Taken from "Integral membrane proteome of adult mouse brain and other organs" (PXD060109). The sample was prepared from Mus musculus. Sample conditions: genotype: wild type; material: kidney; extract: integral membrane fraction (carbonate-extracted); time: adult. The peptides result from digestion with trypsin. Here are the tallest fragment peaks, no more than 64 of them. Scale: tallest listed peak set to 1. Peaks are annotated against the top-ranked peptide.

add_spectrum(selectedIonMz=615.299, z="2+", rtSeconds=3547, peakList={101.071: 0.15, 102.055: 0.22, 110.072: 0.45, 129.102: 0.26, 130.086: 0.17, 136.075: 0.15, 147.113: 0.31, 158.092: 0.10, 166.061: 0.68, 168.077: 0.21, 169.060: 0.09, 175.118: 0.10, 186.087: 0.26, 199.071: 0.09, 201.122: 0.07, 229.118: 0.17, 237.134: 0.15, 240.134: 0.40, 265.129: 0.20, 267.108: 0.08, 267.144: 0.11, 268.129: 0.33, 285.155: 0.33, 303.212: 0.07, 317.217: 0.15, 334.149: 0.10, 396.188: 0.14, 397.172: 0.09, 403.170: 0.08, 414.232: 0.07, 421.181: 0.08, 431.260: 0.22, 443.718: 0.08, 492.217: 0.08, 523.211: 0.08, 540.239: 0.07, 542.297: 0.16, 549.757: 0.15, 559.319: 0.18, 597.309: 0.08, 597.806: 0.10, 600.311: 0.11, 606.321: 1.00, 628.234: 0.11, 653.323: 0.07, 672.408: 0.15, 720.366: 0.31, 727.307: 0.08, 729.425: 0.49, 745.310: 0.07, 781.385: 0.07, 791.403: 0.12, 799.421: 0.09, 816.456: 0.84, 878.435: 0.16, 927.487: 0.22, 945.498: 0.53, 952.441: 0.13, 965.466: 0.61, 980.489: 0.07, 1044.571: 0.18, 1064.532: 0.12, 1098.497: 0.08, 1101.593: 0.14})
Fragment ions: [(175.118, "y1+"), (720.366, "y6+"), (791.403, "y7+"), (878.435, "y8+"), (965.466, "y9+"), (1064.532, "y10+"), (166.061, "b1+"), (265.129, "b2+"), (158.092, "y1-NH3+"), (334.149, "b3-H2O+"), (421.181, "b4-H2O+"), (492.217, "b5-H2O+"), (237.134, "a2+"), (102.055, "Imm-E"), (110.072, "Imm-H")]
Top candidate: [+27.9949]-HVSSAPEFATR, 0.85
Modifications: formylation on the N-terminus
Bonds covered: 6 of 10
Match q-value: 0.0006
Organism: Mus musculus
Observed mass: 1228.583 Da
Order not shown by the fragments: P6-T10